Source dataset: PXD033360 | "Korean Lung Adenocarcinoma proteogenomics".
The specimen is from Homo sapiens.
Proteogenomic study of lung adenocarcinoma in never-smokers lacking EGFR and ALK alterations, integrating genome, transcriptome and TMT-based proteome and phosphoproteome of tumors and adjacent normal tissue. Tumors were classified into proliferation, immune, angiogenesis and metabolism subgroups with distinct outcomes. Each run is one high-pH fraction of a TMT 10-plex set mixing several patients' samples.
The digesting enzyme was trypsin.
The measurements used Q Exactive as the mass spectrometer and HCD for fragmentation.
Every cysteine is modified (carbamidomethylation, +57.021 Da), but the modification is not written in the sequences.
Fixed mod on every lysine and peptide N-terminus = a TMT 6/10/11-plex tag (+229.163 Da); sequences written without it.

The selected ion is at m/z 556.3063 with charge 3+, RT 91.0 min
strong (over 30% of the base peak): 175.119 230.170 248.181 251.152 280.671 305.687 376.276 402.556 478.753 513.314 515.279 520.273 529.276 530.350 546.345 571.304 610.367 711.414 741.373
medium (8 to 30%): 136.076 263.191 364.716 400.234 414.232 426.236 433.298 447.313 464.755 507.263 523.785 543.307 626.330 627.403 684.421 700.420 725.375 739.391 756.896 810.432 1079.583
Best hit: DRSPAAETPPLQR
Estimated confidence: near certain, 99%
Elemental formula: C68[13C]4H120N21[15N]O23
Mass error: -1.8 ppm
Backbone bonds with an ion: 8 of 12
Protein's organism: Homo sapiens
Peak assignments: 175.119 (y1+) | 513.314 (y4+) | 610.367 (y5+) | 305.687 (y5++) | 711.414 (y6+) | 1079.583 (y10+) | 251.152 (b2++) | 414.232 (b6++) | 478.753 (b7++) | 529.276 (b8++) | 626.330 (b10++) | 571.304 (b3-NH3+) | 739.391 (b5-NH3+) | 810.432 (b6-NH3+) | 520.273 (b8-H2O++) | 230.170 (intact tag)